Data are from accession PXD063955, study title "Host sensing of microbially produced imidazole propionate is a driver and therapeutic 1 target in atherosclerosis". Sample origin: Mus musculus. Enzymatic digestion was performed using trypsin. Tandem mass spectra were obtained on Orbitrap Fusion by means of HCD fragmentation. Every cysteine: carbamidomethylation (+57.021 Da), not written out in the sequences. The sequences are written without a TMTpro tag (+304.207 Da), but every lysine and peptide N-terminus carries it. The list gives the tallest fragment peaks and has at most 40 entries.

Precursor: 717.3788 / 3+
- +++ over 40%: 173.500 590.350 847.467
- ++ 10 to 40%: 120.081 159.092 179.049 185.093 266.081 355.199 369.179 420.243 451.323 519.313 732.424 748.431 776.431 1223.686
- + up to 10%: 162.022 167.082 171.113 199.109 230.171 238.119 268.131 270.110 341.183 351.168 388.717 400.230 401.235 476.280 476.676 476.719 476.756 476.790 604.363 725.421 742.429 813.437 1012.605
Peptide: DVAWAPSIGLPTSTIASC, highly likely, 90%
PTMs: only the fixed ones | Monoisotopic mass: 2149.1050 Da | Precursor error: +4.4 ppm | Cleavages seen: 7 of 17 | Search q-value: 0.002 | Protein: Protein SEC13 homolog (Sec13, Q9D1M0) | Taxon: Mus musculus | Measured neutral mass: 2149.115 Da | Residues the ladder does not order: P6-A16
Matched peaks:
  159.09 W immonium
  167.08 internal PS-H2O
  171.11 internal VA
  179.05 y(1)
  185.09 internal PS
  199.11 internal PT
  266.08 y(2)
  355.20 internal PSIG
  420.24 b(1)
  519.31 b(2)
  590.35 b(3)
  748.43 a(4)
  776.43 b(4)
  847.47 b(5)